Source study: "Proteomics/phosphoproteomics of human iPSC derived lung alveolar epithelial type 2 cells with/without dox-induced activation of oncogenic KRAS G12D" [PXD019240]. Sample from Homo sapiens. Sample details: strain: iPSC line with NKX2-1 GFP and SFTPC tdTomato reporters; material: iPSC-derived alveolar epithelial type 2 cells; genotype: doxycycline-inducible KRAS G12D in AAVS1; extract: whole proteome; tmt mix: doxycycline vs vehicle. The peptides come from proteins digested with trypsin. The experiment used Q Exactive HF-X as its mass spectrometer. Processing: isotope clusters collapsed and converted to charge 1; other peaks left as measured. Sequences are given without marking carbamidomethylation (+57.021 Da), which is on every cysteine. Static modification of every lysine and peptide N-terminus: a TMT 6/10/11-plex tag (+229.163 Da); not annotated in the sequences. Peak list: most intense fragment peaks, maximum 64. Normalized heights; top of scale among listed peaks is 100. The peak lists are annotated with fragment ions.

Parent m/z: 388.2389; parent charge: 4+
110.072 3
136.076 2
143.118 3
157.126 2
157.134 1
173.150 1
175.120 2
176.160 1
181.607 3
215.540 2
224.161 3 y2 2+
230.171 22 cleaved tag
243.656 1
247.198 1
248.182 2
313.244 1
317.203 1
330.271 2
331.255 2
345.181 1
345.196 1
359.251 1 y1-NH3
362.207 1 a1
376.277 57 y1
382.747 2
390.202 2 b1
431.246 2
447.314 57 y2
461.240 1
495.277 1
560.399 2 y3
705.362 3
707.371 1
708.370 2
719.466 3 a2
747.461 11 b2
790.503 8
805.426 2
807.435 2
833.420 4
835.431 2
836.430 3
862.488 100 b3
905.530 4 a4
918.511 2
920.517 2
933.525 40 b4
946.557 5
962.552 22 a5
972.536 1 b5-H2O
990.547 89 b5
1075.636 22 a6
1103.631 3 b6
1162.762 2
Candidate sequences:
1. CKDAGLAK: 99%
Modified residues: only the fixed ones; Molecular formula: C59[13C]12H123N14[15N]3O18S; Calculated mass: 1548.9266 Da; Precursor mass error: -0.1 ppm; Intensity explained: 85%; Bonds covered: 7 of 7; Precursor neutral mass: 1548.926 Da